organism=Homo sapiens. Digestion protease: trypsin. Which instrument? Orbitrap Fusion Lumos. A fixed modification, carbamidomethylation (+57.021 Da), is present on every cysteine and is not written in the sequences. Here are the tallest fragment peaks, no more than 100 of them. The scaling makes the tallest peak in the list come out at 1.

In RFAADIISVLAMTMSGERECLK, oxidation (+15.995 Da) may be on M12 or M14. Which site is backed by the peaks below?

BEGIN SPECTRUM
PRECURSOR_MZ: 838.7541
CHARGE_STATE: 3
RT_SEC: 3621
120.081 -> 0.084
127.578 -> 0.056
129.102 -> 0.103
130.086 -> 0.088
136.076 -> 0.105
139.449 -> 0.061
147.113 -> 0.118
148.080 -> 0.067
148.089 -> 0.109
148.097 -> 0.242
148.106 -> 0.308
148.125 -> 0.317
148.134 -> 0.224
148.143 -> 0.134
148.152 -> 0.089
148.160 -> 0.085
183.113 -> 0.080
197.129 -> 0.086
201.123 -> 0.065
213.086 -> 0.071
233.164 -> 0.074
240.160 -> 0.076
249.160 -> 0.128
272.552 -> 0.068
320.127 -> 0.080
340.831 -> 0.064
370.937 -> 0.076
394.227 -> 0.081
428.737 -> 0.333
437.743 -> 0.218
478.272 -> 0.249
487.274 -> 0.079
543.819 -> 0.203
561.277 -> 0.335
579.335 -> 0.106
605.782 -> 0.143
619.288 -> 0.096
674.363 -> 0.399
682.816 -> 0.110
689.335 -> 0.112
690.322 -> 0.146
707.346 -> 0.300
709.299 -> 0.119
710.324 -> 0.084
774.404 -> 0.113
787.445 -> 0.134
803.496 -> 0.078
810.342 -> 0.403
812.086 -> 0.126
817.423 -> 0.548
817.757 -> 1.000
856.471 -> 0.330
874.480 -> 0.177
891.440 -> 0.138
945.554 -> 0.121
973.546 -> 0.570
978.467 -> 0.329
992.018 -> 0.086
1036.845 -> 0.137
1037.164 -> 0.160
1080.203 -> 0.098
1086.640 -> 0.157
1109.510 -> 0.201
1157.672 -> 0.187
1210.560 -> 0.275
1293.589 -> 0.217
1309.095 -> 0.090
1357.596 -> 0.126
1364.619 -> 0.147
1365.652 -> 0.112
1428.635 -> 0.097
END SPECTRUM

Site assignment: M12 (RFAADIISVLAM[Oxidation]TMSGERECLK). The evidence from y10++ at 605.782, y9 at 1109.510 and y10 at 1210.560 fits M12 and not M14.

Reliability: firm
Fragment assignments:
p-CH4SO+++ isotope	817.757
b9	973.546
p-CH4SO+++	817.423
b6	674.363
b5	561.277
b8-H2O++	428.737
b8-H2O	856.471
y8	978.467
y10	1210.560
b9-H2O++	478.272
b8++	437.743
y11-CH4SO	1293.589
b10++	543.819
y9	1109.510
b11	1157.672
b8	874.480
b10	1086.640
y10++	605.782
y7	891.440
b7	787.445
y11	1357.596
a9	945.554
y1	147.113
b11++	579.335
y1-H2O	129.102
y12	1428.635
y1-NH3	130.086
imm(F)	120.081
b7++	394.227
int AM[Oxidation]T	320.127
int IS-H2O	183.113
b9++	487.274
int IS	201.123